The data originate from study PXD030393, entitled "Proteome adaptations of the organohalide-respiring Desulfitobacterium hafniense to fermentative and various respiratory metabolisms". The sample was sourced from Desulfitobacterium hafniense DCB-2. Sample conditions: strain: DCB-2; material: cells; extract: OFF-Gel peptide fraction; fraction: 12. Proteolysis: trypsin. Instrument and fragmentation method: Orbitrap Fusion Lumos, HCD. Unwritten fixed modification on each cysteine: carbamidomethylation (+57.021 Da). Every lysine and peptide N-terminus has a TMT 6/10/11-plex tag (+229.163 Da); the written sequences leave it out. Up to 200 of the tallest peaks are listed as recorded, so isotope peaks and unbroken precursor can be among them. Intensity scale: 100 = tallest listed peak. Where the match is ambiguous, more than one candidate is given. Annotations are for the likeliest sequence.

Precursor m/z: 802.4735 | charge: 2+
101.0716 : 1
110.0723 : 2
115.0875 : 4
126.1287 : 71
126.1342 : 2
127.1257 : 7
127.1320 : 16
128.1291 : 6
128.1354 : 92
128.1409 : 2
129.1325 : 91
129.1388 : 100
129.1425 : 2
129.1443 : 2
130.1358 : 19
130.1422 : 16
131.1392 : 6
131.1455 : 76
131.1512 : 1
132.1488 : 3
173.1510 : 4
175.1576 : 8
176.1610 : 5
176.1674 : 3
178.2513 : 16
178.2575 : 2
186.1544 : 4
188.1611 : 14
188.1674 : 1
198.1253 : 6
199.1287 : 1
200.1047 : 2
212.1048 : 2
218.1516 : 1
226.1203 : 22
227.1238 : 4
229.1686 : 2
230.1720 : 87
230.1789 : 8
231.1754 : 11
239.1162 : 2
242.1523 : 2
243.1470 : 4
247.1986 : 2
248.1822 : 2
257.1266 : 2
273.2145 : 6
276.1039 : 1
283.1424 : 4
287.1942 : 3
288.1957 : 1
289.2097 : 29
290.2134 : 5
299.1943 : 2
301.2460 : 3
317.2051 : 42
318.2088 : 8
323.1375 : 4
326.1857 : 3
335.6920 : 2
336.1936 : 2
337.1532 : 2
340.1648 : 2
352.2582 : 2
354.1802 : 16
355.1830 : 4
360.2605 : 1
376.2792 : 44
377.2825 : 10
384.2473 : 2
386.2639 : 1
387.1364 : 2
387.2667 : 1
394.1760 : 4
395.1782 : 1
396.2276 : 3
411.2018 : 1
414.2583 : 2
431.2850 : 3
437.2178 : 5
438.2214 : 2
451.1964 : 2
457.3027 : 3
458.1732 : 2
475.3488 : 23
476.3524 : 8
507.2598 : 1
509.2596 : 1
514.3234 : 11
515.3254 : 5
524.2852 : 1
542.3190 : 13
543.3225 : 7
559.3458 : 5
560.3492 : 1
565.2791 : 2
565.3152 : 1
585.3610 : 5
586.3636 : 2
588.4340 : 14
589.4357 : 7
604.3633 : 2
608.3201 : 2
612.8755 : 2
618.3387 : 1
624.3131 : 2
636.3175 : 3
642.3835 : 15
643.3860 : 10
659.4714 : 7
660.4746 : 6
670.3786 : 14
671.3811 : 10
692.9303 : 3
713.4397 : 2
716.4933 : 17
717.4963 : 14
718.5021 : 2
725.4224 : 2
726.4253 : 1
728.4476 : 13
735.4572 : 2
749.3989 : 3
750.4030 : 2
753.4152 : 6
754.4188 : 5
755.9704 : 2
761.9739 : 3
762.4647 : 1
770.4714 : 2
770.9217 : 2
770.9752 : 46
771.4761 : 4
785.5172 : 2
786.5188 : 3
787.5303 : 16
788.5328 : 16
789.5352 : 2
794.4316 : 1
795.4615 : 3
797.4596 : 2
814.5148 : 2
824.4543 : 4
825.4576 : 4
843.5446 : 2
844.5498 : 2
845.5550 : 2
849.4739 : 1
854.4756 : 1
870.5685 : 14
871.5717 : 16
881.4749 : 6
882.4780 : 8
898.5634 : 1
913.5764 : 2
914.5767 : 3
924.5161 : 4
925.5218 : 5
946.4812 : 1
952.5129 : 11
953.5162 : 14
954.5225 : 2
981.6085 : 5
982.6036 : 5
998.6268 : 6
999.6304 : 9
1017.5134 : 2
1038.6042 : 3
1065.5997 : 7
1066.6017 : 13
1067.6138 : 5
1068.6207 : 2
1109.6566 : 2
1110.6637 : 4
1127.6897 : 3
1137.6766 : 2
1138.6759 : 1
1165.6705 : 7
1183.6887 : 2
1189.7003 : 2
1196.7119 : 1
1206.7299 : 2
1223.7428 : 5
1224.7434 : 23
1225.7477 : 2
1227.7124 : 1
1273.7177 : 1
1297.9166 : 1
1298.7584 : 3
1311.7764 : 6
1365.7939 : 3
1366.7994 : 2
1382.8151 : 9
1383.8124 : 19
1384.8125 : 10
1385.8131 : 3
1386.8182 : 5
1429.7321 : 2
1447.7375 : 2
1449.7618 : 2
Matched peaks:
- immonium Q, 101.0716
- tag reporter, 126.1287
- tag reporter, 126.1342
- tag reporter, 127.1257
- tag reporter, 127.1320
- tag reporter, 128.1291
- tag reporter, 128.1354
- tag reporter, 128.1409
- tag reporter, 129.1325
- tag reporter, 129.1388
- tag reporter, 129.1425
- tag reporter, 129.1443
- tag reporter, 130.1358
- tag reporter, 130.1422
- tag reporter, 131.1392
- tag reporter, 131.1455
- tag reporter, 131.1512
- tag reporter 13C, 132.1488
- internal AGA, 200.1047
- intact tag, 230.1720
- intact tag 13C, 231.1754
- internal GAL, 242.1523
- internal M[Oxidation]AG, 276.1039
- a1, 289.2097
- a1 13C, 290.2134
- b1, 317.2051
- b1 13C, 318.2088
- internal PQQ, 354.1802
- internal PQQ 13C, 355.1830
- y1, 376.2792
- y1 13C, 377.2825
- a2, 386.2639
- b2, 414.2583
- y2, 475.3488
- y2 13C, 476.3524
- a3, 514.3234
- a3 13C, 515.3254
- b3, 542.3190
- b3 13C, 543.3225
- y3, 588.4340
- y3 13C, 589.4357
- a4, 642.3835
- a4 13C, 643.3860
- y4, 659.4714
- b4, 670.3786
- b4 13C, 671.3811
- y5, 716.4933
- y5 13C, 717.4963
- y5 13C2, 718.5021
- b5-CH4SO, 753.4152
- b5-CH4SO 13C, 754.4188
- precursor-CH4SO 2+, 770.4714
- y6, 787.5303
- y6 13C, 788.5328
- y6 13C2, 789.5352
- b6-CH4SO, 824.4543
- b6-CH4SO 13C, 825.4576
- y7-CH4SO, 870.5685
- b7-CH4SO, 881.4749
- b8-CH4SO, 952.5129
- y8-CH4SO, 998.6268
- b9-CH4SO, 1065.5997
- y10-CH4SO, 1223.7428
Possible sequences:
1) SPQQM[Oxidation]AGALVK: 99%
PTMs: oxidation on M5 | Formula: C64[13C]8H124N16[15N]2O20S | Precursor error: +9.7 ppm | Explained intensity: 65% | Bond coverage: 10 of 10 | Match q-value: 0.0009 | Neutral mass: 1602.932 Da | Stretches of unproven order: none